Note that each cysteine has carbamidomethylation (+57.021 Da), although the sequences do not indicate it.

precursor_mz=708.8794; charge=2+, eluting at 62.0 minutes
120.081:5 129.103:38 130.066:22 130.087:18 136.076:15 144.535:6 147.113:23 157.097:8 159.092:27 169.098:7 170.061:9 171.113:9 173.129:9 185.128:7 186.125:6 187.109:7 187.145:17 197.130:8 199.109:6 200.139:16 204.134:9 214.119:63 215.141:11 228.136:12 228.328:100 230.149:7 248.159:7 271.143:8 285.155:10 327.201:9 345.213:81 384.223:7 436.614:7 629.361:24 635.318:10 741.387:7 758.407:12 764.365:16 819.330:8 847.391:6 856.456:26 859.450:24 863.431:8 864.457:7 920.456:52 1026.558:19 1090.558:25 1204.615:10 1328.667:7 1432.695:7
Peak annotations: 214.12 [b2], 920.46 [y8], 129.10 [y1-H2O], 856.46 [y8-CH4SO], 1090.56 [y10], 147.11 [y1], 1026.56 [y10-CH4SO], 130.09 [y1-NH3], 764.37 [y6], 228.14 [internal-GLG], 635.32 [y5], 285.16 [internal-NIG], 327.20 [b3], 863.43 [y7], 384.22 [b4], 186.13 [a2]
Proposed sequence: VNIGLGVENM(+15.99)QVK [confident]
Molecular formula: C60H105N17O20S | Calculated mass: 1415.7443 Da | Precursor error: -0.0 ppm | Share of listed intensity explained: 40% | Backbone bonds with an ion: 8 of 12 | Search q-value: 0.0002 | Species: Kingella kingae | Residues the ladder does not order: V1-N2, N9-V12

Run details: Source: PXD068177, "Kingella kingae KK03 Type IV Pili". Sample origin: Kingella kingae PYKK081. Sample conditions: strain: KK03; genotype: wild type; material: purified type IV pili; medium: chocolate agar. Protein digestion was performed with trypsin. Data were collected on Orbitrap Exploris 480.